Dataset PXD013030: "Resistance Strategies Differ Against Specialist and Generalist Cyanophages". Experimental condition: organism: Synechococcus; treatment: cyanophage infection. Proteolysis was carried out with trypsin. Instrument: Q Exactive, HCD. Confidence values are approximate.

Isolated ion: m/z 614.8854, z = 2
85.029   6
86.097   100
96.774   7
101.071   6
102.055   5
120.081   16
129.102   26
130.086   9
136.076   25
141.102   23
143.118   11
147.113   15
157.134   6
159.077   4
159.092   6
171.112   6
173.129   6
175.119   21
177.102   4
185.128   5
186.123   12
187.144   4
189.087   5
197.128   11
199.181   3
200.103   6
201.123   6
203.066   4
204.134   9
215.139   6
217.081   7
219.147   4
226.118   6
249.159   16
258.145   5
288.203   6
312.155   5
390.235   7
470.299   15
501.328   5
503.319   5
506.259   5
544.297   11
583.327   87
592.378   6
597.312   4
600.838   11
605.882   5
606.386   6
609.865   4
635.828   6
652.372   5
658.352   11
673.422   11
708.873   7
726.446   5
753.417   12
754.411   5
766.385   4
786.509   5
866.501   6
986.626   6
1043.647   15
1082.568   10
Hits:
#1 K[Carbamidomethyl]GSLLGIIGSVK - 45%
#2 [Carbamidomethyl]-KGSLLGIIGSVK - 45%
Neutral mass: 1227.756 Da
Assignments (top candidate): 86.10 -> L/I immonium; 129.10 -> y1-18; 130.09 -> y1-17; 147.11 -> y1; 226.12 -> b2-17; 258.15 -> internal-GSL; 390.24 -> y4; 503.32 -> y5; 605.88 -> precursor-18(2+); 606.39 -> precursor-18(2+) 13C; 673.42 -> y7; 726.45 -> b7; 786.51 -> y8; 986.63 -> y10; 1043.65 -> y11